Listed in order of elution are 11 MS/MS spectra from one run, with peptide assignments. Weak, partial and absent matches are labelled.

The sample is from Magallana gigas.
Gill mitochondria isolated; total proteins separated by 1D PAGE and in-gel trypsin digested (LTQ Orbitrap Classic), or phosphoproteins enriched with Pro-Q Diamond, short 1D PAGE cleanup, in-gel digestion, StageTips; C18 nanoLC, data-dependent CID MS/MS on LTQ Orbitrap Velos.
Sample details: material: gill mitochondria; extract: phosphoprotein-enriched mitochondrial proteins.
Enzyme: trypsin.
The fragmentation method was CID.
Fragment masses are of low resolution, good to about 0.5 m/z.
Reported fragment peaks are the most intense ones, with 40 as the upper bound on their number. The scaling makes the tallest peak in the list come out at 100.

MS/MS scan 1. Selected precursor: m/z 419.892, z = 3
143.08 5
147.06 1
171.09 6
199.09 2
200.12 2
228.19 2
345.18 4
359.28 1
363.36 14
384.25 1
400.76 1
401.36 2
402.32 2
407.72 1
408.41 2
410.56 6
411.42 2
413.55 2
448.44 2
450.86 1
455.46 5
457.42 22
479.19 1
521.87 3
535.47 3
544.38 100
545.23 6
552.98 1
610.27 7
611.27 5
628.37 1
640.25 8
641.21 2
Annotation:
y(10)^2: 544.38
y(10)^3: 363.36
b(2): 171.09
y(2)-H2O: 228.19
a(2): 143.08
y(9)^2 or b(9)^2: 457.42
Proposed sequence: GLC(+71.04)GSIHSSVVK (0.75)

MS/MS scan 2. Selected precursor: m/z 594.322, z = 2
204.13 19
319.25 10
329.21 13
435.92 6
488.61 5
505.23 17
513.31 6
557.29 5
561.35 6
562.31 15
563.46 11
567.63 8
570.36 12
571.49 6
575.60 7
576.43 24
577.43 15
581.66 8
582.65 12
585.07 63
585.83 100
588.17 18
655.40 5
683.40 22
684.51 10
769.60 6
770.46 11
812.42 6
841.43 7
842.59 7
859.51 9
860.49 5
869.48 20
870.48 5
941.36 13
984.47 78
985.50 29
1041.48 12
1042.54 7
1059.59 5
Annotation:
y(2): 204.13
y(3): 319.25
y(5): 505.23
y(8): 859.51
b(3): 329.21
b(5): 570.36
b(6): 683.40
b(7): 770.46
b(8): 869.48
b(9): 984.47
b(10): 1041.48
a(6): 655.40
precursor-H2O^2: 585.07
b(5) isotope: 571.49
b(6) isotope: 684.51
y(8) isotope: 860.49
b(8) isotope: 870.48
b(9) isotope: 985.50
b(10) isotope: 1042.54
Proposed sequence: RGDQILSVN(+0.98)GK (0.99)
Modified residues: deamidation on N9; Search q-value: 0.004

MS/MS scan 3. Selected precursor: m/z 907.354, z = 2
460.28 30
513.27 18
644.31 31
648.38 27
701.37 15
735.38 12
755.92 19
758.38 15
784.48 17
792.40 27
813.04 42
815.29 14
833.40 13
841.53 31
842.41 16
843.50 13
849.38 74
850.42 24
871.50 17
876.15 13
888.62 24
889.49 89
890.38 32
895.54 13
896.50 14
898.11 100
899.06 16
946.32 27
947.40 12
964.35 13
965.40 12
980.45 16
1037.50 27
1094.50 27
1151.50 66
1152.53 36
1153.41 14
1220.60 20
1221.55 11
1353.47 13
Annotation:
y(5): 460.28
y(7): 648.38
y(8): 735.38
y(9): 792.40
y(10): 849.38
y(11): 980.45
y(12): 1037.50
y(13): 1094.50
y(14): 1151.50
y(19)^2: 755.92
y(20)^2: 784.48
y(21)^2: 813.04
y(22)^2: 841.53
b(12): 833.40
b(13): 964.35
b(18): 1353.47
b(8)-H2O: 513.27
b(9)-H2O: 644.31
b(10)-H2O: 701.37
b(11)-H2O: 758.38
b(12)-H2O: 815.29
b(13)-H2O: 946.32
precursor-H2O^2: 898.11
y(10) isotope: 850.42
b(13)-H2O isotope: 947.40
y(14) isotope: 1152.53
Proposed sequence: MGGGGGGGMGGGMGGSGMGGGNR at M+1 (0.99)
Modified residues: none; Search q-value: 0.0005

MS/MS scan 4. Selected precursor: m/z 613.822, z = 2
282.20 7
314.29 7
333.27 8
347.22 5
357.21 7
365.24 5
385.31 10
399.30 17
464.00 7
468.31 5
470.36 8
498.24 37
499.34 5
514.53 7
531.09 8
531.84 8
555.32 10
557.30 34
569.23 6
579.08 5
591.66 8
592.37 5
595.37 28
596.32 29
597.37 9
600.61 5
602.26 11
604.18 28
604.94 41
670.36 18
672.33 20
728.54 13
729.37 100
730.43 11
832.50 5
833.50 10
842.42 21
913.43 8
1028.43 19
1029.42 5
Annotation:
y(3): 347.22
y(5): 557.30
y(6): 672.33
y(7): 729.37
y(7)^2: 365.24
y(8): 842.42
y(9): 913.43
y(10): 1028.43
b(3): 314.29
b(4): 385.31
b(5): 498.24
b(6): 555.32
b(7): 670.36
a(4): 357.21
a(5): 470.36
precursor-H2O^2: 604.94
b(5) isotope: 499.34
y(7) isotope: 730.43
y(10) isotope: 1029.42
Proposed sequence: VVDALGN(+0.98)PIDGR (0.99)
Modified residues: deamidation on N7; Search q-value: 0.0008

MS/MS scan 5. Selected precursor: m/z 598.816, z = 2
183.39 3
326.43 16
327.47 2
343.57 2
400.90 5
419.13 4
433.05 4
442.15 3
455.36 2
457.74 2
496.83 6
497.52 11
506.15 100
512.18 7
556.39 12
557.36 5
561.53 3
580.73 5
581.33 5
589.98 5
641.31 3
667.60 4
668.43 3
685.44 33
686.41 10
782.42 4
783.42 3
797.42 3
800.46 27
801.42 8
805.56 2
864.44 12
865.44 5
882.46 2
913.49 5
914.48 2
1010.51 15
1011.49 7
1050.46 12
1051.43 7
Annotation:
y(5): 556.39
y(6): 685.44
y(7): 800.46
y(7)^2: 400.90
y(8): 913.49
y(9): 1010.51
y(9)^2: 506.15
b(5): 512.18
b(6): 641.31
b(7): 797.42
b(10): 1050.46
y(7)-H2O: 782.42
precursor-H2O^2: 589.98
y(5) isotope: 557.36
y(6) isotope: 686.41
y(7) isotope: 801.42
y(8) isotope: 914.48
y(9) isotope: 1011.49
b(10) isotope: 1051.43
Proposed sequence: GEPIDERGPVK (0.99)
Modified residues: none; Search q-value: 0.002

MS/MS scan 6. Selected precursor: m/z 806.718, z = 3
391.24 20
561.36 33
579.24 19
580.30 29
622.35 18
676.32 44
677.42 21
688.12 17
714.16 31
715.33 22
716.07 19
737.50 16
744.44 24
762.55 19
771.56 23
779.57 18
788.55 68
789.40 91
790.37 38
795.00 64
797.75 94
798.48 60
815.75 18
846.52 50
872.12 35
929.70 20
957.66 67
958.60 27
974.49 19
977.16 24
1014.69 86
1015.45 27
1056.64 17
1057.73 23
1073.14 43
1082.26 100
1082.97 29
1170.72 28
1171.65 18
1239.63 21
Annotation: no assignments
Proposed sequence: no confident match

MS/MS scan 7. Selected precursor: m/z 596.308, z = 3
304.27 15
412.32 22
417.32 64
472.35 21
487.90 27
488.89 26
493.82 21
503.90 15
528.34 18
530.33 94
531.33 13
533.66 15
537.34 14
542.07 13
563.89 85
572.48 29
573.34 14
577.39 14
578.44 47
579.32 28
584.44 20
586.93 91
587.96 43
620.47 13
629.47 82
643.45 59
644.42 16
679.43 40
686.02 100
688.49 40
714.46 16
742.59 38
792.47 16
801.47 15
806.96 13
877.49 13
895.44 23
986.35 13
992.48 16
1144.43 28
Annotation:
y(2): 304.27
y(3): 417.32
y(4): 530.33
y(5): 643.45
y(6): 714.46
y(14)^2: 688.49
b(5): 412.32
b(12): 986.35
b(13)^2: 537.34
b(14): 1144.43
b(15)^2: 629.47
b(16)^2: 686.02
b(17)^2: 742.59
b(18)^2: 806.96
y(12)-H2O^2: 542.07
y(14)-H2O^2: 679.43
b(13)-H2O^2: 528.34
b(14)-H2O^2: 563.89
b(15)-H2O^2: 620.47
y(10)^2 or b(12)^2: 493.82
y(7) or b(9): 801.47
y(4) isotope: 531.33
y(5) isotope: 644.42
Proposed sequence: GLAGIC(+57.02)N(+0.98)GGGGASAILIER (0.95)
Modified residues: carbamidomethylation on C6 and deamidation on N7; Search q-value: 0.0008

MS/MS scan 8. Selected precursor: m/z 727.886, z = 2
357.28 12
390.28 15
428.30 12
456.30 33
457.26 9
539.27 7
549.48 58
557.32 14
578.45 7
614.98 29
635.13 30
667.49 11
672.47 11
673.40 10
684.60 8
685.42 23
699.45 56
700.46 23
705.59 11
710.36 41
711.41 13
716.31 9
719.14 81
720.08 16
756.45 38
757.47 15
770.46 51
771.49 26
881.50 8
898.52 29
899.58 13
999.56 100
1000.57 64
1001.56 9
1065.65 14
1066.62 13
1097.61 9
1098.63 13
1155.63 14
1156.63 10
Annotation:
y(3): 390.28
y(6): 699.45
y(7): 770.46
y(8): 898.52
y(9): 999.56
y(10): 1098.63
y(11): 1155.63
y(11)^2: 578.45
y(12)^2: 635.13
b(4): 357.28
b(5): 456.30
b(6): 557.32
b(7): 685.42
b(8): 756.45
b(11): 1065.65
y(8)-NH3: 881.50
b(6)-H2O: 539.27
a(5): 428.30
precursor-H2O^2: 719.14
b(5) isotope: 457.26
y(6) isotope: 700.46
b(8) isotope: 757.47
y(7) isotope: 771.49
y(8) isotope: 899.58
y(9) isotope: 1000.57
y(11) isotope: 1156.63
Proposed sequence: DALGVTQAPVIFSH (0.99)
Modified residues: none; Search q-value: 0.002

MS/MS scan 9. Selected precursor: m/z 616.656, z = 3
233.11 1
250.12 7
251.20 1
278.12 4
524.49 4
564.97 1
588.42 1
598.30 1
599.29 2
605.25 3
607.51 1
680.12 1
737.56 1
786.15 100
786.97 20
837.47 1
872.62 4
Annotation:
b(11)^2: 524.49
y(4)-H2O^2: 250.12
Proposed sequence: ISVM(+15.99)GGEQ(+0.98)AASVLAQITR (0.45); ISVM(+15.99)GGEQAASVLAQ(+0.98)ITR (0.05)
The peaks do not settle the modification site.

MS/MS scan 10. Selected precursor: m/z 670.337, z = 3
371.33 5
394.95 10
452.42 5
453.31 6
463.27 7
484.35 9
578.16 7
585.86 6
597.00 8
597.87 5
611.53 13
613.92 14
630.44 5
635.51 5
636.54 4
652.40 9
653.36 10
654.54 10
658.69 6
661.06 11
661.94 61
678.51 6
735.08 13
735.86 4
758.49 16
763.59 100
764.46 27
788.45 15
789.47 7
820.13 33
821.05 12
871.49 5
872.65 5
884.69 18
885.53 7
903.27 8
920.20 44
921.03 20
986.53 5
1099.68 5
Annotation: no assignments
Proposed sequence: no confident match

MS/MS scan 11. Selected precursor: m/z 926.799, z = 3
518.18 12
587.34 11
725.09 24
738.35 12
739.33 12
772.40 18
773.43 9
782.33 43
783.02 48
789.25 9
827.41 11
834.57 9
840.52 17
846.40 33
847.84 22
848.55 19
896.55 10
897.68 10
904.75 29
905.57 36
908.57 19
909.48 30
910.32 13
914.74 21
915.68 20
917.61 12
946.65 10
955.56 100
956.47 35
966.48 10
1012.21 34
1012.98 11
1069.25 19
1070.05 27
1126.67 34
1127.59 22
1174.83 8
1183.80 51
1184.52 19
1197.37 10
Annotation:
y(8): 772.40
y(9): 909.48
y(10): 966.48
y(16)^2: 725.09
y(17)^2: 782.33
y(18)^2: 847.84
y(20)^2: 955.56
y(21)^2: 1012.21
y(23)^2: 1126.67
y(24)^2: 1183.80
y(25)^3: 827.41
y(26)^3: 846.40
y(20)-H2O^2: 946.65
b(7)-H2O: 738.35
y(8) isotope: 773.43
y(9) isotope: 910.32
Proposed sequence: ELGLNNDITNMN(+0.98)GGAIALGHPLAASGTR (0.80)